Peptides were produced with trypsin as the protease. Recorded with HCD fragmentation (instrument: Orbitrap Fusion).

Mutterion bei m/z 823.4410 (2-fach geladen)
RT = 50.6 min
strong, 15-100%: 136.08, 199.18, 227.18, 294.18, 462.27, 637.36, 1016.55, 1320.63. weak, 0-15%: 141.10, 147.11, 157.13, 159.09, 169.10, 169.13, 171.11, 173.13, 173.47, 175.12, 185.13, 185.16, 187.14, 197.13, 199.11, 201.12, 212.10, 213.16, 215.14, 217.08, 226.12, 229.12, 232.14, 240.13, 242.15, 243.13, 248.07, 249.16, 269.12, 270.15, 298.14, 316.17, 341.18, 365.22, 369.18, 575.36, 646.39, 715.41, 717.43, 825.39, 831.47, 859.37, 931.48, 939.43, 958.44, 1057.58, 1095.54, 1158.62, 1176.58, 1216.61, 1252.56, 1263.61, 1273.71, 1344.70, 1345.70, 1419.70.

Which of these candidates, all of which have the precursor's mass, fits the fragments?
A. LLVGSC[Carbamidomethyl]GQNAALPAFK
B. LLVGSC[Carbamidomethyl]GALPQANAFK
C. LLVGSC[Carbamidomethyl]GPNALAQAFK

A; LLVGSC[Carbamidomethyl]GQNAALPAFK.

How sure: 99%
Annotation: y1 at 147.11; y2 at 294.18; y3 at 365.22; y4 at 462.27; y5 at 575.36; y6 at 646.39; y7 at 717.43; y8 at 831.47; y10 at 1016.55; y11 at 1176.58; y12 at 1263.61; y13 at 1320.63; y14 at 1419.70; b2 at 227.18; a2 at 199.18; int. PA-CO at 141.10; int. AL-CO at 157.13; int. PA at 169.10; int. AL at 185.13; int. LV-CO at 185.16; int. LV at 213.16; int. SC[Carbamidomethyl] at 248.07; int. PAF at 316.17